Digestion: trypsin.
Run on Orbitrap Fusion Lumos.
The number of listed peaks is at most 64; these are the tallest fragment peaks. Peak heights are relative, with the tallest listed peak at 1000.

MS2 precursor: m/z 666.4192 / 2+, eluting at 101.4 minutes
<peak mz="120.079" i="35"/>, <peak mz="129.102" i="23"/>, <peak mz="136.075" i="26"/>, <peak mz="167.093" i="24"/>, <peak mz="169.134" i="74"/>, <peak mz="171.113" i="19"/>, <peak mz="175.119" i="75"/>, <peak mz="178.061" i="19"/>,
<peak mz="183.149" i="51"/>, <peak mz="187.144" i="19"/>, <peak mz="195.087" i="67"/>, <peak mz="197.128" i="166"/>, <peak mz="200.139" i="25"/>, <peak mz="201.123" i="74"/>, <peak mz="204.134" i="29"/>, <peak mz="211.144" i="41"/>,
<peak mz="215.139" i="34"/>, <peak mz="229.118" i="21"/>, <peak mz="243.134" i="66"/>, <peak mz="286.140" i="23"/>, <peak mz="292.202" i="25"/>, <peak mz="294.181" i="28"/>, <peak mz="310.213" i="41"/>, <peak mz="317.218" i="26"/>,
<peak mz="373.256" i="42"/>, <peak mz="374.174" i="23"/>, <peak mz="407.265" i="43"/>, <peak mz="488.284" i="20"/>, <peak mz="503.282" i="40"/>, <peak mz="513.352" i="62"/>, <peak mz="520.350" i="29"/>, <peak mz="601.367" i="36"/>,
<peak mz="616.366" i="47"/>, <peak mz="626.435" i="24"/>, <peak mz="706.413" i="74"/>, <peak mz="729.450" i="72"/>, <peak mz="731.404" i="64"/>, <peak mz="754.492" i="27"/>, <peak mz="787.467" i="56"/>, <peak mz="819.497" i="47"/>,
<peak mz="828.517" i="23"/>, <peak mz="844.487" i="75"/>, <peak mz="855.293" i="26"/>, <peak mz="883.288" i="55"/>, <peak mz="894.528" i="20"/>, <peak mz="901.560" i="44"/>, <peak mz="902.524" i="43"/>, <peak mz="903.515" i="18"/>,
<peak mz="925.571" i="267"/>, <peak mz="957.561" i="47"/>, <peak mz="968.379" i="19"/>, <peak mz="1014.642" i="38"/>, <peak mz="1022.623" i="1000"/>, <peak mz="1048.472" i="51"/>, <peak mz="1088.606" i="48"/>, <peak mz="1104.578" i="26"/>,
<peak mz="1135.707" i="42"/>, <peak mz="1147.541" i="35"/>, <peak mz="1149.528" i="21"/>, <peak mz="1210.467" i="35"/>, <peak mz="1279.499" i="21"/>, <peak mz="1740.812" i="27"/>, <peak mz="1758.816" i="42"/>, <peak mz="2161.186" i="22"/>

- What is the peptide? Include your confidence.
  VPLPPVLLGELGK [confident]

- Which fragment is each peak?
  y1-H2O 129.102, a2 169.134, internal LG 171.113, internal PL-CO 183.149, b2 197.128, y2 204.134, internal PL 211.144, internal EL-CO 215.139, internal EL 243.134, b3-H2O 292.202, internal PPV 294.181, b3 310.213, y3 317.218, b4 407.265, y5 503.282, internal PPVLL 520.350, y6 616.366, y7 729.450, y8 828.517, y9 925.571, y10 1022.623, y11 1135.707

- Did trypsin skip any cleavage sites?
  No.

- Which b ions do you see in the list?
  b2, b3 and b4.

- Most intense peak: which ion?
  m/z 1022.623 is labelled y10, which refers to the last 10 residues (PPVLLGELGK), charge 1+.

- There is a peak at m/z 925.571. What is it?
  The ion y9 accounts for m/z 925.571: the last 9 residues (PVLLGELGK), charge 1+.